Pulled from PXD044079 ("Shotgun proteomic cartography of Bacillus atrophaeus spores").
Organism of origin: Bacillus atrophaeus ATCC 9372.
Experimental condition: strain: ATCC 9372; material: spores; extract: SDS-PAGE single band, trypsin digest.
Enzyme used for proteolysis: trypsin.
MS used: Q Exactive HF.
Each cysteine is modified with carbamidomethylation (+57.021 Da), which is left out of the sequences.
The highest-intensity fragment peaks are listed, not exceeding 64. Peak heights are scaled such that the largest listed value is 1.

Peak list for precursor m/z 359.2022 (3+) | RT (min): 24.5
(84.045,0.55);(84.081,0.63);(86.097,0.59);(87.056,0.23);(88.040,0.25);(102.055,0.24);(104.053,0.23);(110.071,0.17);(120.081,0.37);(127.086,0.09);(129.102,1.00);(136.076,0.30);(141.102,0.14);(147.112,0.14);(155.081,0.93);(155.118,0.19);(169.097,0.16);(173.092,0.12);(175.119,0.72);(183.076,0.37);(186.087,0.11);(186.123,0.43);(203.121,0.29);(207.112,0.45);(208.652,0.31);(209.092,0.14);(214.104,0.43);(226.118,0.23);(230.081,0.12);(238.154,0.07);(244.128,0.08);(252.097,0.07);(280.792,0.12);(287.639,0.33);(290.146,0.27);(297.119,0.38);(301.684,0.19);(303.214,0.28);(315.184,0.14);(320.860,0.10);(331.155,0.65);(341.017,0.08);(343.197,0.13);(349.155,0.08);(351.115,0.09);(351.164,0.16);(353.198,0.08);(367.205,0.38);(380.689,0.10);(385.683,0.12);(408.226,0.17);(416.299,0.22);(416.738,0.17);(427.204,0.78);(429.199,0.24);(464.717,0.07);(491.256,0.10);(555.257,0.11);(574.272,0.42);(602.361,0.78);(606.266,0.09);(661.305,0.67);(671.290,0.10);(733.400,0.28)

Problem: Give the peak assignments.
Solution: y1 (175.12), y2 (303.21), y3 (416.30), y3^2 (208.65), y5 (602.36), y5^2 (301.68), y6 (733.40), y6^2 (367.21), y7^2 (416.74), y8^3 (320.86), b2 (244.13), b3 (343.20), y7-NH3^2 (408.23), b2-H2O (226.12), a1 (88.04), prec-H2O^3 (353.20), immonium E-H2O (84.05), immonium K-NH3 (84.08), immonium L/I (86.10), immonium E (102.06), immonium M (104.05)

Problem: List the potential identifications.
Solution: DKVMGELKR (prob. 0.99)